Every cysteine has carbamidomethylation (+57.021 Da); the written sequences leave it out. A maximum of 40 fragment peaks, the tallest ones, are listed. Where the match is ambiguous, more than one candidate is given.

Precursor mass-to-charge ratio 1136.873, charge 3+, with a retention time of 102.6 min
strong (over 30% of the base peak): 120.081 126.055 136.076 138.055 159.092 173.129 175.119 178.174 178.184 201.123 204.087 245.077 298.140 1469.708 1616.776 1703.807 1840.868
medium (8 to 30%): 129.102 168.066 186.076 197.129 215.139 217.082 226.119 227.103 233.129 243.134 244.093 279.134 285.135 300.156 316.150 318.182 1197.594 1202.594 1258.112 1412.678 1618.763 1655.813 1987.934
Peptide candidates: {"LSDQ[Deamidated]CTGLQ[Deamidated]GFLVFHSFGGGTGSGFTSLLMER": "toss-up", "LSDQ[Deamidated]CTGLQGFLVFHSFGGGTGSGFTSLLMER via the M+1 peak": "long shot", "LSDQCTGLQ[Deamidated]GFLVFHSFGGGTGSGFTSLLMER via the M+1 peak": "long shot"}
Measured neutral mass: 3407.597 Da
Explained peaks, taking the likeliest candidate:
* 120.081 = imm(F)
* 173.129 = a(2)
* 175.119 = y(1)
* 201.123 = b(2)
* 298.140 = b(3)-H2O
* 300.156 = internal GLQ[Deamidated]
* 316.150 = b(3)
* 318.182 = internal GFL
* 1197.594 = y(11)
* 1202.594 = y(23)(2+)
* 1258.112 = y(24)-H2O(2+)
* 1412.678 = y(14)
* 1469.708 = y(15)
* 1616.776 = y(16)
* 1703.807 = y(17)
* 1840.868 = y(18)
* 1987.934 = y(19)

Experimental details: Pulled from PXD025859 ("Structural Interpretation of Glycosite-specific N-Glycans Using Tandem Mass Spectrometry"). The sample: organism: Mus musculus; material: brain; treatment: sialidase. The digest was prepared with trypsin. Fragmentation: HCD; instrument: Orbitrap Fusion Lumos.